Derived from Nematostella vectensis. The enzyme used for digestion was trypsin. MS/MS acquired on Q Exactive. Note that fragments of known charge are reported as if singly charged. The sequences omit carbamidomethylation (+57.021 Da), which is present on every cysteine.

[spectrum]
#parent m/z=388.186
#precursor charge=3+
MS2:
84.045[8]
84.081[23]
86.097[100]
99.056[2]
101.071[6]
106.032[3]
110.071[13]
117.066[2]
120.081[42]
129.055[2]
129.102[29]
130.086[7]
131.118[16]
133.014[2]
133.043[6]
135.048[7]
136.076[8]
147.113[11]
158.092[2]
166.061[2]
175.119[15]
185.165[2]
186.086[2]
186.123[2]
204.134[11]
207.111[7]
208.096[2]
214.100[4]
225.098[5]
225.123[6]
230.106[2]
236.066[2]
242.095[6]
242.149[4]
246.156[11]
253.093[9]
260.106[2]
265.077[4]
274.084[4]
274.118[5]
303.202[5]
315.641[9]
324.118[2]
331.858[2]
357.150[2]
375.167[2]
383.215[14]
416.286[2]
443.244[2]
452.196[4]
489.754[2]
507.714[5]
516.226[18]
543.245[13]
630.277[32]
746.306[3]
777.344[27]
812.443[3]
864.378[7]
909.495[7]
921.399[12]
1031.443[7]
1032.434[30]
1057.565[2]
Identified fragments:
Imm-Q-NH3	84.045
Imm-L/I	86.097
Imm-Q	101.071
Imm-H	110.071
Imm-F	120.081
Imm-C(cam)	133.043
y_1-NH3	158.092
y_1	175.119
internal QG	186.086
b_2-NH3	225.123
b_2	242.149
y_2	246.156
y_5 2+	315.641
y_3	383.215
y_8-H2O 2+	452.196
y_9-H2O 2+	516.226
y_4	543.245
y_5	630.277
y_6	777.344
y_7	864.378
y_8	921.399
y_9-H2O	1031.443
y_9-NH3	1032.434
Peptide: IQGSFSCHAR
How sure: firm, 99%
PTMs: only the fixed ones; Monoisotopic mass: 1161.5349 Da; Intensity explained: 64%; Backbone bonds with an ion: 8 of 9; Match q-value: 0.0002; Measured neutral mass: 1161.536 Da